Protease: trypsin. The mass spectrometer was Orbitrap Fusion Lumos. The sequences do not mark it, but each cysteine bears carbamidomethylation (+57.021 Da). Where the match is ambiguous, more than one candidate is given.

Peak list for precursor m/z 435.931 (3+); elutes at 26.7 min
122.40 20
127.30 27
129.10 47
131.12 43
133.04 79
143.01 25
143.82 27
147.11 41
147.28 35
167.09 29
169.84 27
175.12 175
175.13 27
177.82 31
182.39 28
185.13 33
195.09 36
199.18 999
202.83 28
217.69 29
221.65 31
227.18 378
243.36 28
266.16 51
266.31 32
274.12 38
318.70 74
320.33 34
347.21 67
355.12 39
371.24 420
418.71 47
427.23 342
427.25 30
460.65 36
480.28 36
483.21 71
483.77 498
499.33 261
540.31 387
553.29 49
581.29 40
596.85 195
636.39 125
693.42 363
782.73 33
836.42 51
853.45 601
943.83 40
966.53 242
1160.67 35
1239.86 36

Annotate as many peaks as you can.
175.12 [y1 +R] | 371.24 [y3 +PV] | 499.33 [y4 +K] | 636.39 [y5 +H] | 318.70 [y5++] | 693.42 [y6 +G] | 347.21 [y6++] | 853.45 [y7 +C] | 427.23 [y7++] | 966.53 [y8 +L] | 483.77 [y8++] | 540.31 [y9++ +L] | 596.85 [y10++ +L] | 227.18 [b2 +IL] | 836.42 [y7-NH3] | 418.71 [y7-NH3++] | 199.18 [a2] | 167.09 [GH-CO internal] | 195.09 [GH internal] | 266.16 [HK internal] | 274.12 [LC internal] | 355.12 [CGH internal] | 483.21 [CGHK internal] | 133.04 [immonium C(cam)]

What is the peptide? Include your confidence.
ILLLCGHKPVR (firm, 99%)

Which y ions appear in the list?
y1, y3, y4, y5, y6, y7, y8, y9 and y10.

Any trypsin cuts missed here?
The peptide contains none.